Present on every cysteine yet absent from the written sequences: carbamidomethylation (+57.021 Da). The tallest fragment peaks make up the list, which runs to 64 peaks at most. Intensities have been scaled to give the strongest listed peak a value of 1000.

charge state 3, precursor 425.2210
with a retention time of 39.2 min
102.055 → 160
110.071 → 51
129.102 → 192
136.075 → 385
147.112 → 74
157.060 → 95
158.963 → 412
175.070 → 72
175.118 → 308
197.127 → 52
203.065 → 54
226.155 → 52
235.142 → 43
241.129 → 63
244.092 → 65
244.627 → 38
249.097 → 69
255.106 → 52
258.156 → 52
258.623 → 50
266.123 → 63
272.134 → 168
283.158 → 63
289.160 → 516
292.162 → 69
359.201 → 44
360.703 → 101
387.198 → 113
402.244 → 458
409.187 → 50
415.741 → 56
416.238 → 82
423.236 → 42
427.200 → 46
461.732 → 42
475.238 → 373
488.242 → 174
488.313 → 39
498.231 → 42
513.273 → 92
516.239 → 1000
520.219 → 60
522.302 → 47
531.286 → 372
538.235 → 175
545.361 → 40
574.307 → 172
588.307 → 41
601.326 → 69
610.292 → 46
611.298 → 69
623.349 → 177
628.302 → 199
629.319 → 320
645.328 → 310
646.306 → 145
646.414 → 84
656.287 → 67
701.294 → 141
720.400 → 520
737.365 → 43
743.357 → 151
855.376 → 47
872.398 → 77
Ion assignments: 175.118 (y1) | 289.160 (y2) | 402.244 (y3) | 531.286 (y4) | 645.328 (y5) | 258.156 (b2) | 387.198 (b3) | 516.239 (b4) | 258.623 (b4++) | 629.319 (b5) | 872.398 (b7) | 272.134 (y2-NH3) | 513.273 (y4-H2O) | 628.302 (y5-NH3) | 241.129 (b2-NH3) | 498.231 (b4-H2O) | 855.376 (b7-NH3) | 359.201 (a3) | 488.242 (a4) | 601.326 (a5) | 244.092 (int. NE) | 102.055 (immonium E)
Peptide matches: {"TREEINELNR": 0.99}
Modifications: none
Chemical formula: C51H88N18O20
Theoretical neutral mass: 1272.6422 Da
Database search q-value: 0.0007
Observed mass: 1272.641 Da
Residues whose order the peaks leave open: T1-R2

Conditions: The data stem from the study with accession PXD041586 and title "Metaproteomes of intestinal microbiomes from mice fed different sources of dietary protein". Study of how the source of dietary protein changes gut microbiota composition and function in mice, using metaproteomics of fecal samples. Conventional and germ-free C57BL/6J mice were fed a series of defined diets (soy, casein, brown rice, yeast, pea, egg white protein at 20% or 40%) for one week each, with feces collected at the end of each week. Conditions of this sample: strain: C57BL/6J; material: feces; treatment: 20% casein protein diet. Proteolytic enzyme: trypsin. Setup: Q Exactive HF, HCD.